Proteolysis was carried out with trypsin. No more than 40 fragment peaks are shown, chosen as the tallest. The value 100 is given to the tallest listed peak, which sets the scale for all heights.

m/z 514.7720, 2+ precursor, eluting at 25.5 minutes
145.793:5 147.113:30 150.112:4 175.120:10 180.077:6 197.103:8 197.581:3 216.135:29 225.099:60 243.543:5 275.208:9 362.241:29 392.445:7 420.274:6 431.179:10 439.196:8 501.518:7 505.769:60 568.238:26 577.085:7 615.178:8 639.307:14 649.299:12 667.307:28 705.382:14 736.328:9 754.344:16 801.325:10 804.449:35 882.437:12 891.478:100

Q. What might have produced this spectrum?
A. HSVDEVSKK
Confidence in the match: 0.99

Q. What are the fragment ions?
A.
- y1, 147.113
- y2, 275.208
- y3, 362.241
- y6, 705.382
- y7, 804.449
- y8, 891.478
- b2, 225.099
- b4, 439.196
- b5, 568.238
- b6, 667.307
- b7, 754.344
- b8, 882.437
- b6-H2O, 649.299
- b7-H2O, 736.328
- a2, 197.103
- prec-H2O^2, 505.769
- int. SK, 216.135
- int. SVDE, 431.179

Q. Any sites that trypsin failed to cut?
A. 1; cleavage was missed after K8.

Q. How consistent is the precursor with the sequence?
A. That is an error of -0.4 ppm, since the calculated m/z is 514.7722.